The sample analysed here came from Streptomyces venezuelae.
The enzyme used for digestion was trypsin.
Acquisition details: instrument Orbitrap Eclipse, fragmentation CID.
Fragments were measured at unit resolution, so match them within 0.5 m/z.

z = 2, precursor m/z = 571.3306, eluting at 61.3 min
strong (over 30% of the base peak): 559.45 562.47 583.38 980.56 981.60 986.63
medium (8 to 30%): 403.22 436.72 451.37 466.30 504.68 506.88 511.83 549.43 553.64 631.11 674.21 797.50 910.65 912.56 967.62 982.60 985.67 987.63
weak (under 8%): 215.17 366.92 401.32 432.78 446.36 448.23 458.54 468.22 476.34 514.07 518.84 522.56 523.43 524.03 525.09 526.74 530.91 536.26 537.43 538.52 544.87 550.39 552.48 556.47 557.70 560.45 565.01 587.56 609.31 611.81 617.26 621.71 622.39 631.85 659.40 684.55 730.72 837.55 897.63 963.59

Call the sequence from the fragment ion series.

The precursor's neutral mass is 1140.647 Da, given m/z 571.3306 and charge 2+.

b series, N-terminal end first, starting from the mass of a proton (1.007):
b2 583.38: +582.37 = a gap (could be D + Y, or F + M, or M + M(+15.99), after taking off the terminal +304.21, in either order)
b3 684.55: +101.17 = T
b4 797.50: +112.95 = L/I
b5 910.65: +113.15 = L/I
b6 967.62: +56.97 = G
Interval from the last b ion to the full peptide (MH+ less H2O): 156.02 = R

Together the steps give [582.37]TLLGR, with each open stretch written as its mass. L stands for leucine or isoleucine, which have the same mass.

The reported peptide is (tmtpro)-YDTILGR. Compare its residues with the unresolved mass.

The gap of 582.37 is (tmtpro)-YD, calculated 582.297.
Its calculated mass is 1140.646 Da, and the precursor gives 1140.647.

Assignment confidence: 99%
Identified fragments: 559.45 -> y5 | 583.38 -> b2 | 684.55 -> b3 | 797.50 -> b4 | 910.65 -> b5 | 967.62 -> b6 | 215.17 -> y2-NH3 | 562.47 -> precursor-H2O^2 | 560.45 -> y5 M+1